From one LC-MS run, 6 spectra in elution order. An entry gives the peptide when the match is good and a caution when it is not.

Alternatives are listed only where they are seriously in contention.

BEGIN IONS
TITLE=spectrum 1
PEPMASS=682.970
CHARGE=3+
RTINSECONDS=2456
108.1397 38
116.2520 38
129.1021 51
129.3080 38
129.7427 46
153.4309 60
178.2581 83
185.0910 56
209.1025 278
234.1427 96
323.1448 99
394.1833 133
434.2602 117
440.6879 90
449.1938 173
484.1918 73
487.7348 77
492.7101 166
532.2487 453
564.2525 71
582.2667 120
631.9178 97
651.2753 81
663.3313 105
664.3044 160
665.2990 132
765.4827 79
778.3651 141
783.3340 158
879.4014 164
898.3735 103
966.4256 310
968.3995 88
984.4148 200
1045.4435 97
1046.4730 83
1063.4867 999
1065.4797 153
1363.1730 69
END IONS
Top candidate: AHNASTSNNSPSTDNDSISK (prob. 0.75)
Identified fragments:
234.1427 → y2 +SK
434.2602 → y4 +SI
663.3313 → y6 +ND
778.3651 → y7 +D
879.4014 → y8 +T
966.4256 → y9 +S
1063.4867 → y10 +P
532.2487 → y10++
209.1025 → b2 +AH
323.1448 → b3 +N
394.1833 → b4 +A
582.2667 → b6 +ST
783.3340 → b8 +SN
449.1938 → b9++ +N
984.4148 → b10 +S
492.7101 → b10++
129.1021 → y1-H2O
1046.4730 → y10-NH3
564.2525 → b6-H2O
651.2753 → b7-H2O
440.6879 → b9-NH3++
484.1918 → b10-NH3++
898.3735 → b18-H2O++
185.0910 → internal-SP

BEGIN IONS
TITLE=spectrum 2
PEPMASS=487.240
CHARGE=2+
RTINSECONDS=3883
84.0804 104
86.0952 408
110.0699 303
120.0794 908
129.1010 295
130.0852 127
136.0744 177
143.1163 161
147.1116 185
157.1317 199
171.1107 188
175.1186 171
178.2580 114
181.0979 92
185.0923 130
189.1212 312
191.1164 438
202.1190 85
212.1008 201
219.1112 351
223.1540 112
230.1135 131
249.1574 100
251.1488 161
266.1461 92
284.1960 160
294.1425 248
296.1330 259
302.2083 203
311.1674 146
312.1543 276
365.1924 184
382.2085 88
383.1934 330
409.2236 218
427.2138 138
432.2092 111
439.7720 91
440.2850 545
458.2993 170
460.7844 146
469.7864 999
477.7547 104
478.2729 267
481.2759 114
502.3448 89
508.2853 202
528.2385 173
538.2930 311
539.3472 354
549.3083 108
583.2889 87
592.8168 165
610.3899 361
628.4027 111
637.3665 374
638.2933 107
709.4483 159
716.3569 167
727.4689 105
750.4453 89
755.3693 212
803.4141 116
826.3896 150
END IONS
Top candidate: FAVQHISGD (prob. 0.55)
Identified fragments:
528.2385 → y5
755.3693 → y7 +VQ
826.3896 → y8 +A
219.1112 → b2 +FA
583.2889 → b5 +VQH
638.2933 → y6-H2O
191.1164 → a2
365.1924 → internal-VQH
478.2729 → internal-VQHI
86.0952 → imm L/I
110.0699 → imm H
120.0794 → imm F

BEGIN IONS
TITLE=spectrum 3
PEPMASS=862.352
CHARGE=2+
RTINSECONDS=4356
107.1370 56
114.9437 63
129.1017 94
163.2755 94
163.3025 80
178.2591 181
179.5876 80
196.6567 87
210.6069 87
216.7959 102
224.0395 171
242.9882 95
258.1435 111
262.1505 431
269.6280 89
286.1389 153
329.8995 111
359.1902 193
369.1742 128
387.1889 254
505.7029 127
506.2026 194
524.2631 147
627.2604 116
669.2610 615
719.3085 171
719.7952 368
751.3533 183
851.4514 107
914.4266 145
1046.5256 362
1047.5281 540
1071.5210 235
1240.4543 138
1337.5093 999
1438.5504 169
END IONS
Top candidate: GDLTSPDDM[Oxidation]ENAINES (prob. 0.40)
Identified fragments:
1337.5093 → y12
1438.5504 → y13 +T
286.1389 → b3 +GDL
387.1889 → b4 +T
369.1742 → b4-H2O
258.1435 → a3
359.1902 → a4

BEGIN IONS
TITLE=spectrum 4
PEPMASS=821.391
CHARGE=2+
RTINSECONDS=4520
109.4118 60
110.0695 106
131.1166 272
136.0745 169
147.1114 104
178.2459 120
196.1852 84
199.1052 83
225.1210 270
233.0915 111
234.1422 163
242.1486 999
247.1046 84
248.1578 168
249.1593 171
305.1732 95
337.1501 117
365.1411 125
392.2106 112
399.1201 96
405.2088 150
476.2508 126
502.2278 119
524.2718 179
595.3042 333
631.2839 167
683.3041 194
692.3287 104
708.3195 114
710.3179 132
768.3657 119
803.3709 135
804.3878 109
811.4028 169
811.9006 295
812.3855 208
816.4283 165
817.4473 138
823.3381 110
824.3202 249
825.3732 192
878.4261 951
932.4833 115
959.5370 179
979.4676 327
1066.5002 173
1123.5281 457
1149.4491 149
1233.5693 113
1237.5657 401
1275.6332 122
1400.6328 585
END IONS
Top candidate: LQYNGSTPADAFETK (prob. 0.99)
Identified fragments:
147.1114 → y1 +K
248.1578 → y2 +T
524.2718 → y4 +FE
595.3042 → y5 +A
878.4261 → y8 +PAD
979.4676 → y9 +T
1066.5002 → y10 +S
1123.5281 → y11 +G
1237.5657 → y12 +N
1400.6328 → y13 +Y
242.1486 → b2 +LQ
405.2088 → b3 +Y
692.3287 → y6-H2O
225.1210 → b2-NH3
502.2278 → b4-NH3
812.3855 → prec-H2O++
199.1052 → internal-TP
136.0745 → imm Y

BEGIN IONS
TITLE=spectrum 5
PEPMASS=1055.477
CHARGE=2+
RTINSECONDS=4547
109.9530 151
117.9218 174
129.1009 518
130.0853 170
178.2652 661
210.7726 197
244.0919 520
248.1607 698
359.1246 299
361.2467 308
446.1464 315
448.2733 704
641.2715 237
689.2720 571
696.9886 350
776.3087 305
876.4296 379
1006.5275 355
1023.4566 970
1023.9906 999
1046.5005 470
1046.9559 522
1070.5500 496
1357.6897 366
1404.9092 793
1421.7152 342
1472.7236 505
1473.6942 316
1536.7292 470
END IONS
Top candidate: DQDSKDSTYSM[Oxidation]SSTLSLTK (prob. 0.99)
Identified fragments:
248.1607 → y2 +TK
361.2467 → y3 +L
448.2733 → y4 +S
1070.5500 → y10
1536.7292 → y14
876.4296 → y16++ +SK
244.0919 → b2 +DQ
359.1246 → b3 +D
446.1464 → b4 +S
689.2720 → b6 +KD
776.3087 → b7 +S
130.0853 → y1-NH3
1357.6897 → y13-CH4SO
1472.7236 → y14-CH4SO
1046.9559 → prec-NH3++

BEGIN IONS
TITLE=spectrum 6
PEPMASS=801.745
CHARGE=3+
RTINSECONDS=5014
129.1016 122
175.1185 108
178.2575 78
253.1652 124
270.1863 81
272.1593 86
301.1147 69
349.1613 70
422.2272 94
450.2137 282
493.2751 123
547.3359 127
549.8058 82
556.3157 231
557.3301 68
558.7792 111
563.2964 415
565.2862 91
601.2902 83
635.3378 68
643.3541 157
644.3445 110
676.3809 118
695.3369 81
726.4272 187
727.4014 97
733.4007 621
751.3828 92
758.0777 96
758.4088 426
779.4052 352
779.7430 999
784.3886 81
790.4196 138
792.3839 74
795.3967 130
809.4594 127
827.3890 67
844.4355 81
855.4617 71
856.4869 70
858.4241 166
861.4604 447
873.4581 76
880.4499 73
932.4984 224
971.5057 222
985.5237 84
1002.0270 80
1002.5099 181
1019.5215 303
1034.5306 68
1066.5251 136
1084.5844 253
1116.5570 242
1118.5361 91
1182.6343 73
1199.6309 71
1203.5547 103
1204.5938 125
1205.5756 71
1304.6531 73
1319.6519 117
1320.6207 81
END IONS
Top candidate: SALEAEKELLN[+0.9840]GQSAQGIITC[+71.0371]R (prob. 0.90)
Identified fragments:
175.1185 → y1 +R
349.1613 → y2 +C[+71.0371]
450.2137 → y3 +T
563.2964 → y4 +I
676.3809 → y5 +I
733.4007 → y6 +G
861.4604 → y7 +Q
932.4984 → y8 +A
1019.5215 → y9 +S
1204.5938 → y11 +GQ
1319.6519 → y12 +N[+0.9840]
1002.0270 → y18++
1066.5251 → y19++ +E
272.1593 → b3 +SAL
601.2902 → b6 +EAE
858.4241 → b8 +KE
971.5057 → b9 +L
1084.5844 → b10 +L
1199.6309 → b11 +N[+0.9840]
844.4355 → y7-NH3
422.2272 → y7-H2O++
1002.5099 → y9-NH3
565.2862 → y10-H2O++
827.3890 → b16-NH3++
301.1147 → internal-N[+0.9840]GQ

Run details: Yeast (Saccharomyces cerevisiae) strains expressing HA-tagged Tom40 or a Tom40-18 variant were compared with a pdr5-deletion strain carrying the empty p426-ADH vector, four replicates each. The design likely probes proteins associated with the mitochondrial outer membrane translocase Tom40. The sample: organism: Saccharomyces cerevisiae. Digested with trypsin. Which fragmentation method? HCD.